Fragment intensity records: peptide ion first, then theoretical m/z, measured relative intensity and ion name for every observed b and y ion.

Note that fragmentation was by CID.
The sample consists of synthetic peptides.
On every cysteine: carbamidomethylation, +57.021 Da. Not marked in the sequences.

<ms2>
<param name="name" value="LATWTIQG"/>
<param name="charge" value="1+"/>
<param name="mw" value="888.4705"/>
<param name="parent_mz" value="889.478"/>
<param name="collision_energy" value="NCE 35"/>
<peaks>
<Peak mass="317.182" h="18" ann="y3"/>
<Peak mass="418.230" h="53" ann="y4"/>
<Peak mass="472.255" h="53" ann="b4"/>
<Peak mass="573.303" h="246" ann="b5"/>
<Peak mass="604.309" h="123" ann="y5"/>
<Peak mass="686.387" h="1000" ann="b6"/>
<Peak mass="705.357" h="211" ann="y6"/>
<Peak mass="776.394" h="35" ann="y7"/>
<Peak mass="814.446" h="807" ann="b7"/>
</peaks>
</ms2>

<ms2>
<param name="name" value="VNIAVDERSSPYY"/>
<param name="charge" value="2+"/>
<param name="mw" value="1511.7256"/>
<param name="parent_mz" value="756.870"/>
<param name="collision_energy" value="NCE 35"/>
<peaks>
<Peak mass="327.203" h="60" ann="b3"/>
<Peak mass="345.145" h="40" ann="y2"/>
<Peak mass="398.240" h="80" ann="b4"/>
<Peak mass="442.197" h="430" ann="y3"/>
<Peak mass="497.308" h="70" ann="b5"/>
<Peak mass="508.720" h="10" ann="y8^2"/>
<Peak mass="529.229" h="70" ann="y4"/>
<Peak mass="536.275" h="40" ann="b10^2"/>
<Peak mass="558.254" h="50" ann="y9^2"/>
<Peak mass="584.801" h="70" ann="b11^2"/>
<Peak mass="593.772" h="20" ann="y10^2"/>
<Peak mass="612.335" h="60" ann="b6"/>
<Peak mass="616.261" h="210" ann="y5"/>
<Peak mass="650.314" h="110" ann="y11^2"/>
<Peak mass="666.333" h="770" ann="b12^2"/>
<Peak mass="707.336" h="190" ann="y12^2"/>
<Peak mass="741.378" h="20" ann="b7"/>
<Peak mass="772.362" h="60" ann="y6"/>
<Peak mass="897.479" h="100" ann="b8"/>
<Peak mass="901.405" h="100" ann="y7"/>
<Peak mass="984.511" h="110" ann="b9"/>
<Peak mass="1016.432" h="360" ann="y8"/>
<Peak mass="1071.543" h="1000" ann="b10"/>
<Peak mass="1115.500" h="210" ann="y9"/>
<Peak mass="1168.596" h="10" ann="b11"/>
<Peak mass="1186.537" h="190" ann="y10"/>
<Peak mass="1299.622" h="60" ann="y11"/>
<Peak mass="1331.659" h="30" ann="b12"/>
</peaks>
</ms2>

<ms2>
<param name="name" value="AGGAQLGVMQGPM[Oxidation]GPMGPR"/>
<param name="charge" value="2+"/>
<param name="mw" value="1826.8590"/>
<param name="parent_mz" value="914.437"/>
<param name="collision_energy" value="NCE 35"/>
<peaks>
<Peak mass="272.172" h="11" ann="y2"/>
<Peak mass="329.193" h="106" ann="y3"/>
<Peak mass="385.183" h="43" ann="b5"/>
<Peak mass="460.234" h="11" ann="y4"/>
<Peak mass="498.267" h="117" ann="b6"/>
<Peak mass="522.242" h="11" ann="y10^2"/>
<Peak mass="555.289" h="64" ann="b7"/>
<Peak mass="557.286" h="106" ann="y5"/>
<Peak mass="614.308" h="223" ann="y6"/>
<Peak mass="637.296" h="96" ann="y12^2"/>
<Peak mass="654.357" h="330" ann="b8"/>
<Peak mass="665.807" h="32" ann="y13^2"/>
<Peak mass="722.349" h="64" ann="y14^2"/>
<Peak mass="761.343" h="32" ann="y7"/>
<Peak mass="785.397" h="309" ann="b9"/>
<Peak mass="786.378" h="202" ann="y15^2"/>
<Peak mass="821.897" h="32" ann="y16^2"/>
<Peak mass="850.407" h="117" ann="y17^2"/>
<Peak mass="858.396" h="532" ann="y8"/>
<Peak mass="878.918" h="53" ann="y18^2"/>
<Peak mass="970.477" h="245" ann="b11"/>
<Peak mass="1043.476" h="521" ann="y10"/>
<Peak mass="1067.530" h="11" ann="b12"/>
<Peak mass="1174.517" h="1000" ann="y11"/>
<Peak mass="1214.566" h="117" ann="b13"/>
<Peak mass="1271.587" h="74" ann="b14"/>
<Peak mass="1273.585" h="149" ann="y12"/>
<Peak mass="1330.606" h="702" ann="y13"/>
<Peak mass="1368.640" h="11" ann="b15"/>
<Peak mass="1443.691" h="213" ann="y14"/>
<Peak mass="1499.680" h="128" ann="b16"/>
<Peak mass="1556.702" h="53" ann="b17"/>
<Peak mass="1653.755" h="21" ann="b18"/>
</peaks>
</ms2>